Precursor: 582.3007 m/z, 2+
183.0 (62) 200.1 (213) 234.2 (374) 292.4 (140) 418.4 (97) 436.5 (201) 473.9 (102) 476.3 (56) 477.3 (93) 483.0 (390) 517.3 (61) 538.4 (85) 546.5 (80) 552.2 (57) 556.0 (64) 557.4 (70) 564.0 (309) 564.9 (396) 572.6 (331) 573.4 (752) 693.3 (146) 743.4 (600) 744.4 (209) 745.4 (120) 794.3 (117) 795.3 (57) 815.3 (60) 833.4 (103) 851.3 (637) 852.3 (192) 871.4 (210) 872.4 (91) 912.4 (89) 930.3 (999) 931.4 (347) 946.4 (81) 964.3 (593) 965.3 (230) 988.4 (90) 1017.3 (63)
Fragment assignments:
b2-NH3+: 183.0
b2+: 200.1
y2+: 234.2
y9-H2O++: 473.9
y4+: 477.3
y9++: 483.0
precursor-H2O++: 573.4
y6+: 693.3
y7+: 794.3
y7+ isotope: 795.3
b8+: 815.3
y8-H2O+: 833.4
y8+: 851.3
y8+ isotope: 852.3
b9-H2O+: 912.4
b9+: 930.3
b9+ isotope: 931.4
y9-H2O+: 946.4
y9+: 964.3
y9+ isotope: 965.3
b10+: 1017.3
First choice: AQIGTSEKDSK
Certainty: 0.99
Modifications: none
Formula: C47H82N14O20
Calculated mass: 1162.5830 Da
Mass error: +3.3 ppm
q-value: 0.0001
Taxon: Bemisia tabaci

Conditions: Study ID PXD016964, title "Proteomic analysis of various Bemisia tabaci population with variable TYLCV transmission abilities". The biological material was derived from Bemisia tabaci. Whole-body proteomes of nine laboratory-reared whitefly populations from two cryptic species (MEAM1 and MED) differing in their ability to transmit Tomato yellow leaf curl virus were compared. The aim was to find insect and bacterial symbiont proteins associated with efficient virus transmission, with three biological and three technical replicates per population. Adults ground in liquid nitrogen, TCA-acetone precipitation, urea solubilisation, DTT reduction, MMTS blocking, trypsin digestion, SPE desalting; nanoLC C18 on LTQ Orbitrap Velos, top-10 DDA, triplicate injections with blanks. The peptides result from digestion with trypsin. Note that the instrument was LTQ Orbitrap Velos. Expect fragment mass errors of up to 0.5 m/z.